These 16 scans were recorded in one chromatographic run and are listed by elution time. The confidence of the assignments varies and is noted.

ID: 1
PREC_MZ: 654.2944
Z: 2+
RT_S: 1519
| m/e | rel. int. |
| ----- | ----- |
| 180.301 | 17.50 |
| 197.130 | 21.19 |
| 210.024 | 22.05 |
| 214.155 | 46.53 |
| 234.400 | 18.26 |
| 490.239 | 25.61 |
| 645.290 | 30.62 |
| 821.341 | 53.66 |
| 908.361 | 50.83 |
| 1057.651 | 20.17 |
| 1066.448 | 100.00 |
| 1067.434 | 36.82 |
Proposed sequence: QLSASSEDNSNR
Confidence in the match: 90%
Fragment annotation: 490.239 [y4], 821.341 [y7 +SED], 908.361 [y8 +S], 1066.448 [y10 +SA], 214.155 [a2], 645.290 [precursor-H2O^2]

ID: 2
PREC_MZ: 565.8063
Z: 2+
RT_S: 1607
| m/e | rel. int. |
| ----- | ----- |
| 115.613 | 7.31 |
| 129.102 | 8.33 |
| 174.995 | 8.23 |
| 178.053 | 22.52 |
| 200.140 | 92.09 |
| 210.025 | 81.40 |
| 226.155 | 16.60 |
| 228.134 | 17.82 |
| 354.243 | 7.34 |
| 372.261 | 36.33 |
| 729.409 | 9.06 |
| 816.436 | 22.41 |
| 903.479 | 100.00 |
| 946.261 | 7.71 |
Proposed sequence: NISSVEEPKK
Confidence in the match: 90%
Fragment annotation: 372.261 [y3 +PKK], 729.409 [y6 +VEE], 816.436 [y7 +S], 903.479 [y8 +S], 228.134 [b2 +NI], 129.102 [y1-H2O], 200.140 [a2], 226.155 [PK internal]

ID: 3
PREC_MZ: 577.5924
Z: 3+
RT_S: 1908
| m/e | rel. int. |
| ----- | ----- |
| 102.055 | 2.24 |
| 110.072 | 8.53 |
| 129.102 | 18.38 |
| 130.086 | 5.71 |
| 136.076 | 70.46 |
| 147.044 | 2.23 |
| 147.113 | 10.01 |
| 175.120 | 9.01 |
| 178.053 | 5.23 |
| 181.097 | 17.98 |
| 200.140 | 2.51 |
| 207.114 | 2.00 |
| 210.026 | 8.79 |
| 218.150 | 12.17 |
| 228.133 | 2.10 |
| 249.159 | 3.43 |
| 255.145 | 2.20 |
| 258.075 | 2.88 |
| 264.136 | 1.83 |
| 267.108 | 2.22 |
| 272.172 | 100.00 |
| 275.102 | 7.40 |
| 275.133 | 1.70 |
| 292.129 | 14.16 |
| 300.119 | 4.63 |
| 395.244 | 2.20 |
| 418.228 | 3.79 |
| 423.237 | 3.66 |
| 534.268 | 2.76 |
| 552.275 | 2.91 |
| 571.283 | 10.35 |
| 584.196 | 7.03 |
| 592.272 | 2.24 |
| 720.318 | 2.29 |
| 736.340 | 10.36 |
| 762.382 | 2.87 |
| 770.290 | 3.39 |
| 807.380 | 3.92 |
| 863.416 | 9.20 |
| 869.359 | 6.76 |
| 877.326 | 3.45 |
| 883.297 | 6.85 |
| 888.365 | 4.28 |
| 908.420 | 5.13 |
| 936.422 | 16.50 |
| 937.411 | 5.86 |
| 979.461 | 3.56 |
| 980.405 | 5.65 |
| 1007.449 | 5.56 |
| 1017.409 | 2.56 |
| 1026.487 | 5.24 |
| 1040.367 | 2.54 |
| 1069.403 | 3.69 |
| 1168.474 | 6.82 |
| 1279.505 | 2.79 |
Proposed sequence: YQVSVHESDDPSDPR
Confidence in the match: 90%
Fragment annotation: 175.120 [y1 +R], 272.172 [y2 +P], 571.283 [y5 +PSD], 888.365 [y8 +SDD], 1017.409 [y9 +E], 720.318 [y13^2], 292.129 [b2 +YQ], 255.145 [y2-NH3], 275.102 [b2-NH3], 264.136 [a2], 200.140 [QV-CO internal], 228.133 [QV internal], 267.108 [HE internal], 300.119 [DPS internal], 423.237 [VSVH internal], 102.055 [imm(E)], 110.072 [imm(H)], 136.076 [imm(Y)]

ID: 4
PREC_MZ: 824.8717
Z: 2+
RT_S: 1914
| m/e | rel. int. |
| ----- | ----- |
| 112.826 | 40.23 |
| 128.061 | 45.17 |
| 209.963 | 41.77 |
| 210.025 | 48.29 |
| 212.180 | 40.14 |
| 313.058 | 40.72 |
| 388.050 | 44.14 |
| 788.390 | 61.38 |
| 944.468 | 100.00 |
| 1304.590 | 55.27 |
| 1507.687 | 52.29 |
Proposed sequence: AGSESGSEGVAEGADVAR
Confidence in the match: 60%
Fragment annotation: 788.390 [y8], 944.468 [y10 +GV], 1304.590 [y14]

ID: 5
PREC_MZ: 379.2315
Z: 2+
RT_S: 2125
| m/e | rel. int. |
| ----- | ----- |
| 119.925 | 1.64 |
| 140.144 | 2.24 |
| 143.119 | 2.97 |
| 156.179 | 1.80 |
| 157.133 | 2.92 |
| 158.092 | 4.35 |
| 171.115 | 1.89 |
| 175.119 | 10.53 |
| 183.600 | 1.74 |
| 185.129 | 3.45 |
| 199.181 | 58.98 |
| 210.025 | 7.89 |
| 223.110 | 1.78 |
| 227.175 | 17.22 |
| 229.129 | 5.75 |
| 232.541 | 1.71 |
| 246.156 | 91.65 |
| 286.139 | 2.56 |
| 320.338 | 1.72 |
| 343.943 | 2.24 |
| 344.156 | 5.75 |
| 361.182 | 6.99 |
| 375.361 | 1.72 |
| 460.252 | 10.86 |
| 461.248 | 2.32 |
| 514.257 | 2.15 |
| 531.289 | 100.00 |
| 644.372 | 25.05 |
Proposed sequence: LLAVDAR
Confidence in the match: 99%
Fragment annotation: 175.119 [y1 +R], 246.156 [y2 +A], 361.182 [y3 +D], 460.252 [y4 +V], 531.289 [y5 +A], 644.372 [y6 +L], 227.175 [b2 +LL], 158.092 [y1-NH3], 229.129 [y2-NH3], 344.156 [y3-NH3], 514.257 [y5-NH3], 199.181 [a2], 143.119 [AV-CO internal], 157.133 [LA-CO internal], 171.115 [AV internal], 185.129 [LA internal], 286.139 [AVD internal]

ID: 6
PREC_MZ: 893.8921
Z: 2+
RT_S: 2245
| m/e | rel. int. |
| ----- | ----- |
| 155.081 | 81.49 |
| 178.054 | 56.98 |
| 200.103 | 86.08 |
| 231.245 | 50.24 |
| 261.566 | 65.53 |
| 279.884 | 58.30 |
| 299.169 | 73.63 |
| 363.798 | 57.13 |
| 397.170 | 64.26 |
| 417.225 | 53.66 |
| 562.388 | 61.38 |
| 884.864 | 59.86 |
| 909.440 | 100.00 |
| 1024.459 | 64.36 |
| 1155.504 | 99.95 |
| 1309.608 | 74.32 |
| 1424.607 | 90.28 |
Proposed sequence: QAVDAM(ox)MDNQETYVR
Confidence in the match: 90%
Fragment annotation: 909.440 [y7], 1024.459 [y8 +D], 1155.504 [y9 +M], 200.103 [b2 +QA], 299.169 [b3 +V], 1424.607 [y12-CH4SO], 397.170 [b4-NH3], 884.864 [precursor-H2O^2]

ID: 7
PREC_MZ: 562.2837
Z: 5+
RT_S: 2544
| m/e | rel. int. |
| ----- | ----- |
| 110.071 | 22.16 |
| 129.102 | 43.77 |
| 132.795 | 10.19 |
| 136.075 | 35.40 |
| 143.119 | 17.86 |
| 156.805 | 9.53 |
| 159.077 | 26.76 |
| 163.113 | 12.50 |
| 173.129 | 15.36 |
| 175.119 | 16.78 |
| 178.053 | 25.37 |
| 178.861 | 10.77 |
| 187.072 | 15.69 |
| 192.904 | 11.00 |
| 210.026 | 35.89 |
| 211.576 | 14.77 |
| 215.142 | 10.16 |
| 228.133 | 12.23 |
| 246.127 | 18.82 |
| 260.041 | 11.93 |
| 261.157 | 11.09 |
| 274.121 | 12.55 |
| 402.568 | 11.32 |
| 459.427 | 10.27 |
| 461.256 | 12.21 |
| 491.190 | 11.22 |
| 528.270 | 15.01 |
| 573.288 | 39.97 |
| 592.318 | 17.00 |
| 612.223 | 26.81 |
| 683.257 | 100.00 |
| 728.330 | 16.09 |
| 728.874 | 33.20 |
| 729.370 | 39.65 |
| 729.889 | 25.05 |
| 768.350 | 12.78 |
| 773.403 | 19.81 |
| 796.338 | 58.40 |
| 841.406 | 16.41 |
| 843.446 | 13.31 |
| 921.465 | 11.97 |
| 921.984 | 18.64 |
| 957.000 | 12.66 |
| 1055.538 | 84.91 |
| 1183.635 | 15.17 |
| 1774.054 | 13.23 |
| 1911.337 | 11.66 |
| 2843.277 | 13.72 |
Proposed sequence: AGHC(cam)DAAIVAGTNLC(cam)LKPANSLNFHR
Confidence in the match: 90%
Fragment annotation: 175.119 [y1 +R], 573.288 [y4 +NFH], 773.403 [y6 +SL], 1055.538 [y9 +PAN], 528.270 [y9^2], 1183.635 [y10 +K], 592.318 [y10^2], 728.874 [y12^2 +C(cam)L], 921.465 [y16^2], 957.000 [y17^2 +A], 612.223 [b6], 683.257 [b7 +A], 796.338 [b8 +I], 768.350 [a8], 159.077 [GT internal], 187.072 [DA internal], 228.133 [NL internal], 246.127 [LC(cam)-CO internal], 274.121 [LC(cam) internal], 110.071 [imm(H)], 729.370 [y12^2 iso1]

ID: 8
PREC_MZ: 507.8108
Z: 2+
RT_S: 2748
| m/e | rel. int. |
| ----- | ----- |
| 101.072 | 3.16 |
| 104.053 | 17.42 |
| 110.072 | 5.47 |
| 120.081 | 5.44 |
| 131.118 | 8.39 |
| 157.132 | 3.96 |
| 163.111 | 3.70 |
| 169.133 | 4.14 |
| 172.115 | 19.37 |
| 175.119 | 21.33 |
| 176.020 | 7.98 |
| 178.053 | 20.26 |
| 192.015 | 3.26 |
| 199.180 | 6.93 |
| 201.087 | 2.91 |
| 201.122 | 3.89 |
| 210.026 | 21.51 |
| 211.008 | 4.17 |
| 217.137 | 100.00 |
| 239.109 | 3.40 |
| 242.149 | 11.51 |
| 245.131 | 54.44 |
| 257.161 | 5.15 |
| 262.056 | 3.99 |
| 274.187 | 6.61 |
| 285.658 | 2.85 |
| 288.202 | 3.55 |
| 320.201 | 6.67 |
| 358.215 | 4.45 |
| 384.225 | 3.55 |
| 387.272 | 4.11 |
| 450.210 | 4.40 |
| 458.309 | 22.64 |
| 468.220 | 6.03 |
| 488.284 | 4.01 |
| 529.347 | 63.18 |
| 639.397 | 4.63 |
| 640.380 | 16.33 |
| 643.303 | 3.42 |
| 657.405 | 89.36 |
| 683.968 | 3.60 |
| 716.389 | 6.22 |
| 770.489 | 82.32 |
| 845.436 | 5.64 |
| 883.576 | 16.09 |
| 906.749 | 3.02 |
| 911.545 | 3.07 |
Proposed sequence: MLIQAAIVR
Confidence in the match: 99%
Fragment annotation: 175.119 [y1 +R], 274.187 [y2 +V], 387.272 [y3 +I], 458.309 [y4 +A], 529.347 [y5 +A], 657.405 [y6 +Q], 770.489 [y7 +I], 883.576 [y8 +L], 245.131 [b2 +ML], 358.215 [b3 +I], 257.161 [y2-NH3], 640.380 [y6-NH3], 217.137 [a2], 242.149 [IQ internal], 384.225 [IQAA internal], 101.072 [imm(Q)], 104.053 [imm(M)]

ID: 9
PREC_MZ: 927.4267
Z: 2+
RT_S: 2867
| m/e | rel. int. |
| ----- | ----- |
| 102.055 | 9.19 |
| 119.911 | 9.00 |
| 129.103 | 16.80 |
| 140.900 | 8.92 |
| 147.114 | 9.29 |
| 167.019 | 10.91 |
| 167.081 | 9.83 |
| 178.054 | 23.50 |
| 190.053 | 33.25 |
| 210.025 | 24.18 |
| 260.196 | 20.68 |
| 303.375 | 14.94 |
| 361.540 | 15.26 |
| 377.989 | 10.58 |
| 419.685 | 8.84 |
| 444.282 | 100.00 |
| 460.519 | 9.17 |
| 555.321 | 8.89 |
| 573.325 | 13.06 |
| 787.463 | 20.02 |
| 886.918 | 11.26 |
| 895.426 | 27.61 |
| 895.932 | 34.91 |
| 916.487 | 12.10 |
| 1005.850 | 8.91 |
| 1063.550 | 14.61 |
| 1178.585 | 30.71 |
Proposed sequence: (ac)-M(ox)EDNKDFETLEPSLK
Confidence in the match: 99%
Fragment annotation: 147.114 [y1 +K], 260.196 [y2 +L], 444.282 [y4 +PS], 573.325 [y5 +E], 787.463 [y7 +TL], 916.487 [y8 +E], 1063.550 [y9 +F], 1178.585 [y10 +D], 190.053 [b1 +(ac)-M(ox)], 129.103 [y1-H2O], 555.321 [y5-H2O], 895.426 [precursor-CH4SO^2], 102.055 [imm(E)], 895.932 [precursor-CH4SO^2 iso1]

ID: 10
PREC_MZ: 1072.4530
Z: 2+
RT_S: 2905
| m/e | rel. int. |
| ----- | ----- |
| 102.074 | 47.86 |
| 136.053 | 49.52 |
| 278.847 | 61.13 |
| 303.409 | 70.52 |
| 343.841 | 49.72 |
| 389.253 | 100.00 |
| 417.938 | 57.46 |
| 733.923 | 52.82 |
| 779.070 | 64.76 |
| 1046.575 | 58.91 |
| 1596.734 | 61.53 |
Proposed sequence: C(cam)EEEDC(cam)QM(ox)SADALTVLTR
Confidence in the match: 60%
Fragment annotation: 389.253 [y3 +LTR], 1046.575 [y10], 1596.734 [y14]

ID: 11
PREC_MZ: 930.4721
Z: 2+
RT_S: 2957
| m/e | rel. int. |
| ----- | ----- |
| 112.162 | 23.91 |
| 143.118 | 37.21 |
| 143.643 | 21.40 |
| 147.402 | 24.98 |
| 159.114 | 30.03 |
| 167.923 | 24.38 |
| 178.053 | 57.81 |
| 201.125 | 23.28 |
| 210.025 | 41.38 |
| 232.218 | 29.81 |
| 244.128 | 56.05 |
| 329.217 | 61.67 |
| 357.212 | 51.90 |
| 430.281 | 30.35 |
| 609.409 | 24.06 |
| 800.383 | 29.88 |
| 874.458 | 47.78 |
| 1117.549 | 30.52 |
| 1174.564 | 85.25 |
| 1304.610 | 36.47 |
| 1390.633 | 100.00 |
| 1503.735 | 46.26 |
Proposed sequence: SVGIISEGNETVEDIAAR
Confidence in the match: 90%
Fragment annotation: 430.281 [y4], 874.458 [y8], 1117.549 [y10 +NE], 1174.564 [y11 +G], 1390.633 [y13 +SE], 1503.735 [y14 +I], 244.128 [b3 +SVG], 357.212 [b4 +I], 800.383 [y15-NH3^2], 159.114 [a2], 329.217 [a4]

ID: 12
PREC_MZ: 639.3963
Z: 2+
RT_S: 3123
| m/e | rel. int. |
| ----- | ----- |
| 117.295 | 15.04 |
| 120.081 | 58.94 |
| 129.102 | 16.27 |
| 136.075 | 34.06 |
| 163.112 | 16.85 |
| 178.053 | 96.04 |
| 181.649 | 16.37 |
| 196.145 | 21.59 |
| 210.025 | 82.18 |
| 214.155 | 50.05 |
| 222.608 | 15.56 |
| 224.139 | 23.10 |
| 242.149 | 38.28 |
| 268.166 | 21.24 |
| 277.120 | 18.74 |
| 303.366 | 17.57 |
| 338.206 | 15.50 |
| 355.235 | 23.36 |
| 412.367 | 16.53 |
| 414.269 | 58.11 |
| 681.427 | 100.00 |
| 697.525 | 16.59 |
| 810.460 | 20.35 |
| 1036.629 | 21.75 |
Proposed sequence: QLLLEPGLPAVK
Confidence in the match: 45%
Lower-ranked matches: QLLLEPGIPAVK, probability 45%
Fragment annotation, assuming the first: 414.269 [y4], 681.427 [y7 +PGL], 810.460 [y8 +E], 1036.629 [y10 +LL], 242.149 [b2 +QL], 355.235 [b3 +L], 129.102 [y1-H2O], 224.139 [b2-H2O], 338.206 [b3-NH3], 214.155 [a2], 268.166 [PGL internal]

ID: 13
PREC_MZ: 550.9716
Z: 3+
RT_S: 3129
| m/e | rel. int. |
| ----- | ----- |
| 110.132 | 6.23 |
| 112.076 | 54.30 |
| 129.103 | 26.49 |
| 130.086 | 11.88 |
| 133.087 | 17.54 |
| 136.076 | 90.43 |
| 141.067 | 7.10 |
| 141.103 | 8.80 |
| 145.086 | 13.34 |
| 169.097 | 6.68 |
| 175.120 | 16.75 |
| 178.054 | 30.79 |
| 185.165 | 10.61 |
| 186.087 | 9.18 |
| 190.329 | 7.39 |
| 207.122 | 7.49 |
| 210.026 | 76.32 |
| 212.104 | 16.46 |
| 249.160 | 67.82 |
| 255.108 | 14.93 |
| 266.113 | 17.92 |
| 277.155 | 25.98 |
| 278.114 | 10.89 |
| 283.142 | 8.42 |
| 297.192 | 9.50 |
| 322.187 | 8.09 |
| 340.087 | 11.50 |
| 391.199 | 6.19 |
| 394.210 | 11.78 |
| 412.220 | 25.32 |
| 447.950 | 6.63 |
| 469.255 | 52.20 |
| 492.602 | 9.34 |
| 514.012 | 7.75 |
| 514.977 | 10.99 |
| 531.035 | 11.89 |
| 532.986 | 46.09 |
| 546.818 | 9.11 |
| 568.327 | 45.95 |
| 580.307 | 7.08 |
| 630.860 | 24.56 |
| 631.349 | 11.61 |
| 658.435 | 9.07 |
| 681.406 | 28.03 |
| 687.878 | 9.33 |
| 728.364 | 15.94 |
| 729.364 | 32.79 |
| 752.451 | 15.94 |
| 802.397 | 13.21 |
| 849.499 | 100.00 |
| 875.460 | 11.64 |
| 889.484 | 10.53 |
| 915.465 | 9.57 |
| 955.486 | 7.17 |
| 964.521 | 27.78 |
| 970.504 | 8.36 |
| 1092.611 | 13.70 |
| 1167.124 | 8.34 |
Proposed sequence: LYNPAKDPALVFFR
Confidence in the match: 99%
Fragment annotation: 175.120 [y1 +R], 322.187 [y2 +F], 469.255 [y3 +F], 568.327 [y4 +V], 681.406 [y5 +L], 752.451 [y6 +A], 849.499 [y7 +P], 964.521 [y8 +D], 1092.611 [y9 +K], 546.818 [y9^2], 630.860 [y11^2 +PA], 687.878 [y12^2 +N], 277.155 [b2 +LY], 391.199 [b3 +N], 802.397 [b7], 970.504 [b9 +PA], 249.160 [a2], 141.103 [PA-CO internal], 169.097 [PA internal], 212.104 [NP internal], 278.114 [YN internal], 283.142 [NPA internal], 297.192 [PAK internal], 394.210 [VFF internal], 412.220 [PAKD internal], 580.307 [PAKDPA internal], 136.076 [imm(Y)]

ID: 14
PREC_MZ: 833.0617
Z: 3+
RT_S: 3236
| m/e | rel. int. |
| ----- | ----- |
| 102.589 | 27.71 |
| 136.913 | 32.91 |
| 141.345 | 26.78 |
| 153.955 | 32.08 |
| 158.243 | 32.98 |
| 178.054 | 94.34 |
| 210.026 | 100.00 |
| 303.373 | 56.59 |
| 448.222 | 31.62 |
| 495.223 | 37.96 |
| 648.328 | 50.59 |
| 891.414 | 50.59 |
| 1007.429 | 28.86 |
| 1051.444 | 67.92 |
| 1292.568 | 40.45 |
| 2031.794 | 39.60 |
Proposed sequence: VM(ox)ETFQPSAVVLQC(cam)GADSLTGDR
Confidence in the match: 60%
Fragment annotation: 648.328 [y6], 891.414 [y9 +GAD], 1051.444 [y10 +C(cam)]

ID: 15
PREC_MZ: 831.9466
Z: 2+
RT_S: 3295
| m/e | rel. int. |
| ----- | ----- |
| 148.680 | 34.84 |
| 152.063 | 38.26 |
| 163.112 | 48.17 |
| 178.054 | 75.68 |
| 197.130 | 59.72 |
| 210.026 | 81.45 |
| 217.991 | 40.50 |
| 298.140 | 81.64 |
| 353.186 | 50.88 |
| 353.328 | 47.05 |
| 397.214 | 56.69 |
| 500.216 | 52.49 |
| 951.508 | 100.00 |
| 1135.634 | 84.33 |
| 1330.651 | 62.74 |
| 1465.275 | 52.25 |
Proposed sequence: VPAEMALGAYEIVATK
Confidence in the match: 90%
Fragment annotation: 951.508 [y9], 1135.634 [y11 +AL], 197.130 [b2 +VP], 397.214 [b4 +AE], 298.140 [PAE internal], 500.216 [PAEMA internal]

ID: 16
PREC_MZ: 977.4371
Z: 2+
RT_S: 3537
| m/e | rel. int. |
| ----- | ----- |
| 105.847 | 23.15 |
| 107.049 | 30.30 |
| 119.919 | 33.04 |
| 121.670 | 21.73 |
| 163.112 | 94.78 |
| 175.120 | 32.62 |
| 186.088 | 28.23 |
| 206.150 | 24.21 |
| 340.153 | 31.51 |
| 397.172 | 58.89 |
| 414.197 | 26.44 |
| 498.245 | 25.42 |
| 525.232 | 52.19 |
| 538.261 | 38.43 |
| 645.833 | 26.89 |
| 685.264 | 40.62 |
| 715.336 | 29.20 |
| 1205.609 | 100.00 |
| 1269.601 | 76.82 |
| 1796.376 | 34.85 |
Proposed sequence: (pyro)-QDLGQC(cam)PSTVM(ox)SLFTDR
Confidence in the match: 90%
Fragment annotation: 175.120 [y1 +R], 538.261 [y4 +FTD], 1269.601 [y11], 715.336 [y12^2 +C(cam)], 340.153 [b3 +(pyro)-QDL], 397.172 [b4 +G], 525.232 [b5 +Q], 685.264 [b6 +C(cam)], 186.088 [GQ internal], 414.197 [DLGQ internal]

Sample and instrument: Enzyme used for proteolysis: trypsin. Spectra were recorded on Q Exactive using HCD fragmentation.